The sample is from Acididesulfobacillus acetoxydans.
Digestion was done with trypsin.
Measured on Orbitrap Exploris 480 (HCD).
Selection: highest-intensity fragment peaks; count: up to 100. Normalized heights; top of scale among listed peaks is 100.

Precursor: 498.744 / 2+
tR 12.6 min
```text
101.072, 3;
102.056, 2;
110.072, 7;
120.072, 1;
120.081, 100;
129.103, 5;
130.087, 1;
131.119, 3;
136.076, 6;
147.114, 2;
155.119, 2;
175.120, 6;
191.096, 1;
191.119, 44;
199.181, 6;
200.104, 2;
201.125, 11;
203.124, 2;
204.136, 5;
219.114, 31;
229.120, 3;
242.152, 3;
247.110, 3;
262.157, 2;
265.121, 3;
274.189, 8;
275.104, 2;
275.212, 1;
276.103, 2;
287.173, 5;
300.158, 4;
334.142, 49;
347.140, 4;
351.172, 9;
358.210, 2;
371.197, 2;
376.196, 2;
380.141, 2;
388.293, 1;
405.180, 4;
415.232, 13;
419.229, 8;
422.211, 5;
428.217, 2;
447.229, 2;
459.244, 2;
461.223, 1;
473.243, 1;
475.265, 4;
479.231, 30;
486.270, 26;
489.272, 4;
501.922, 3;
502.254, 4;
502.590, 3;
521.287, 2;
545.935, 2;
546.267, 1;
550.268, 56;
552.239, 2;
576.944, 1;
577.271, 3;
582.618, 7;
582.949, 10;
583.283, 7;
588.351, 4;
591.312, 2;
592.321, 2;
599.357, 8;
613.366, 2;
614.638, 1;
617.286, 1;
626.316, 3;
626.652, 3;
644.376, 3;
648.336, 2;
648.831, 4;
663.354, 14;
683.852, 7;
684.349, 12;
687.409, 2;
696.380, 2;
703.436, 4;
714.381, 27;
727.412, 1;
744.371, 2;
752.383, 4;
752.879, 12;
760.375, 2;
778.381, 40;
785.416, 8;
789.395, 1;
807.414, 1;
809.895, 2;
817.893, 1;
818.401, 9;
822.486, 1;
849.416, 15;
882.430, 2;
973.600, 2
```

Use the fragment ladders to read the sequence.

At charge 2+, a precursor m/z of 498.744 gives a neutral mass of 995.473 Da.

y series, read from the C-terminus, starting from water plus a proton (19.018):
y1 147.114: +128.096 = K
y2 204.136: +57.022 = G
y3 351.172: +147.036 = M(+15.99)
y4 422.211: +71.039 = A
y5 479.231: +57.020 = G
y6 550.268: +71.037 = A
y7 663.354: +113.086 = L/I
y8 778.381: +115.027 = D
y9 849.416: +71.035 = A
Last y ion to MH+: 147.06 = F

We read the b series from the N-terminus, starting from a proton (1.007):
b2 219.114: +218.107 = tentatively A + F, order unknown
b3 334.142: +115.028 = D
b4 447.229: +113.087 = L/I

The spectrum matches FADIAGAM(+15.99)GK, whose calculated mass is 995.475 Da. Telling L from I takes more than these masses.

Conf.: probable
Peak annotations: 147.114 y1, 204.136 y2, 351.172 y3, 422.211 y4, 479.231 y5, 550.268 y6, 663.354 y7, 778.381 y8, 849.416 y9, 219.114 b2, 334.142 b3, 447.229 b4, 129.103 y1-H2O, 130.087 y1-NH3, 287.173 y3-CH4SO, 358.210 y4-CH4SO, 405.180 y4-NH3, 415.232 y5-CH4SO, 486.270 y6-CH4SO, 599.357 y7-CH4SO, 714.381 y8-CH4SO, 760.375 y8-H2O, 785.416 y9-CH4SO, 191.119 a2, 419.229 a4, 200.104 internal AGA, 201.125 internal DI-CO, 229.120 internal DI, 242.152 internal IAG, 276.103 internal GAM(+15.99), 300.158 internal ADI, 347.140 internal AGAM(+15.99), 371.197 internal ADIA, 120.081 imm. F